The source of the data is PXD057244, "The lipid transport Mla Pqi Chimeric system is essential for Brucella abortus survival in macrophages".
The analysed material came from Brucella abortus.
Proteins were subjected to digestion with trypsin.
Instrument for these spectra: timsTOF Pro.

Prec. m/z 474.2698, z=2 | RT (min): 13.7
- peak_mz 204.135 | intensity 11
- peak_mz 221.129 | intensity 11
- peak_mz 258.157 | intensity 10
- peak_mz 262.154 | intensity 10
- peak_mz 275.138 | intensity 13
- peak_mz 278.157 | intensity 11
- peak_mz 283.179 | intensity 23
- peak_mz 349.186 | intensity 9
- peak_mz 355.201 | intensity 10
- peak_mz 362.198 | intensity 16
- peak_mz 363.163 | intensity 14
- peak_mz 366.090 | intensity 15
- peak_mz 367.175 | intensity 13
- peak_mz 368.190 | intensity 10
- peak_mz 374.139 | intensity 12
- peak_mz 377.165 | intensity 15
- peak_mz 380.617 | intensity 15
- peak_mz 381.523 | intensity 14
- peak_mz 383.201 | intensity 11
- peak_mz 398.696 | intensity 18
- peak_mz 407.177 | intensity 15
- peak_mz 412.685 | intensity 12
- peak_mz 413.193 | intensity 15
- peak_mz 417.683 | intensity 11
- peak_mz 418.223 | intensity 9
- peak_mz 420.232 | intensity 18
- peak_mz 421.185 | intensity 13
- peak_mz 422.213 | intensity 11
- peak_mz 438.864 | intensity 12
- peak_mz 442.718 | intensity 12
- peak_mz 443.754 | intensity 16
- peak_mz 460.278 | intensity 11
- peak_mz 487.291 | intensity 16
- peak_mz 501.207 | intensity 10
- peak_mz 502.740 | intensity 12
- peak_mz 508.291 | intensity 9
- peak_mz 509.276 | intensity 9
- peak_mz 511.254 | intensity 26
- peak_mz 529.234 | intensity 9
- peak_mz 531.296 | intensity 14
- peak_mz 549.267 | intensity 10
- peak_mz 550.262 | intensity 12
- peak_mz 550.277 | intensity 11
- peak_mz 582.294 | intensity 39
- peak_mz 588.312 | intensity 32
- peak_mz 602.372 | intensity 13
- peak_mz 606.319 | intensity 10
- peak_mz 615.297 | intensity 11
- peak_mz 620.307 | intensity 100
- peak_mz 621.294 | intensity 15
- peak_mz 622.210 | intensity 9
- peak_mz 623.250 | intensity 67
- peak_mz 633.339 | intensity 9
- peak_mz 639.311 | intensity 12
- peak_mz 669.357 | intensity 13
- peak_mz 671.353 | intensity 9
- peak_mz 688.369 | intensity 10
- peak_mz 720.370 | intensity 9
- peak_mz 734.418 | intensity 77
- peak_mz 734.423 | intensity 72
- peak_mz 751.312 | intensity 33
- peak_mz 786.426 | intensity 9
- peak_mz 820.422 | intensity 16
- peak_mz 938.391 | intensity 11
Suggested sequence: NVPKFSAGK
Confidence: 0.90
Other contenders: none found
Mods: none
Molecular formula: C43H70N12O12
Theoretical neutral mass: 946.5236 Da
Explained intensity: 12%
Backbone bonds with an ion: 4 of 8
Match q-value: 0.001
From protein: DNA-binding protein HU (BruAb1_1111, Q57D32)
Residues: 75-83
Organism: Brucella abortus
Observed mass: 946.525 Da
Residues the ladder does not order: N1-V2, P3-K4, S6-A7, G8-K9
Fragment matches:
- peak_mz 204.135 | intensity 11 | label y2
- peak_mz 221.129 | intensity 11 | label unknown
- peak_mz 258.157 | intensity 10 | label unknown
- peak_mz 262.154 | intensity 10 | label unknown
- peak_mz 275.138 | intensity 13 | label unknown
- peak_mz 278.157 | intensity 11 | label unknown
- peak_mz 283.179 | intensity 23 | label a3
- peak_mz 349.186 | intensity 9 | label unknown
- peak_mz 355.201 | intensity 10 | label unknown
- peak_mz 362.198 | intensity 16 | label y4
- peak_mz 363.163 | intensity 14 | label unknown
- peak_mz 366.090 | intensity 15 | label unknown
- peak_mz 367.175 | intensity 13 | label unknown
- peak_mz 368.190 | intensity 10 | label unknown
- peak_mz 374.139 | intensity 12 | label unknown
- peak_mz 377.165 | intensity 15 | label unknown
- peak_mz 380.617 | intensity 15 | label unknown
- peak_mz 381.523 | intensity 14 | label unknown
- peak_mz 383.201 | intensity 11 | label unknown
- peak_mz 398.696 | intensity 18 | label unknown
- peak_mz 407.177 | intensity 15 | label unknown
- peak_mz 412.685 | intensity 12 | label unknown
- peak_mz 413.193 | intensity 15 | label unknown
- peak_mz 417.683 | intensity 11 | label unknown
- peak_mz 418.223 | intensity 9 | label unknown
- peak_mz 420.232 | intensity 18 | label unknown
- peak_mz 421.185 | intensity 13 | label unknown
- peak_mz 422.213 | intensity 11 | label unknown
- peak_mz 438.864 | intensity 12 | label unknown
- peak_mz 442.718 | intensity 12 | label unknown
- peak_mz 443.754 | intensity 16 | label unknown
- peak_mz 460.278 | intensity 11 | label unknown
- peak_mz 487.291 | intensity 16 | label unknown
- peak_mz 501.207 | intensity 10 | label unknown
- peak_mz 502.740 | intensity 12 | label unknown
- peak_mz 508.291 | intensity 9 | label unknown
- peak_mz 509.276 | intensity 9 | label y5
- peak_mz 511.254 | intensity 26 | label unknown
- peak_mz 529.234 | intensity 9 | label unknown
- peak_mz 531.296 | intensity 14 | label unknown
- peak_mz 549.267 | intensity 10 | label unknown
- peak_mz 550.262 | intensity 12 | label unknown
- peak_mz 550.277 | intensity 11 | label unknown
- peak_mz 582.294 | intensity 39 | label unknown
- peak_mz 588.312 | intensity 32 | label unknown
- peak_mz 602.372 | intensity 13 | label unknown
- peak_mz 606.319 | intensity 10 | label unknown
- peak_mz 615.297 | intensity 11 | label unknown
- peak_mz 620.307 | intensity 100 | label unknown
- peak_mz 621.294 | intensity 15 | label unknown
- peak_mz 622.210 | intensity 9 | label unknown
- peak_mz 623.250 | intensity 67 | label unknown
- peak_mz 633.339 | intensity 9 | label unknown
- peak_mz 639.311 | intensity 12 | label unknown
- peak_mz 669.357 | intensity 13 | label unknown
- peak_mz 671.353 | intensity 9 | label unknown
- peak_mz 688.369 | intensity 10 | label unknown
- peak_mz 720.370 | intensity 9 | label unknown
- peak_mz 734.418 | intensity 77 | label y7
- peak_mz 734.423 | intensity 72 | label unknown
- peak_mz 751.312 | intensity 33 | label unknown
- peak_mz 786.426 | intensity 9 | label unknown
- peak_mz 820.422 | intensity 16 | label unknown
- peak_mz 938.391 | intensity 11 | label unknown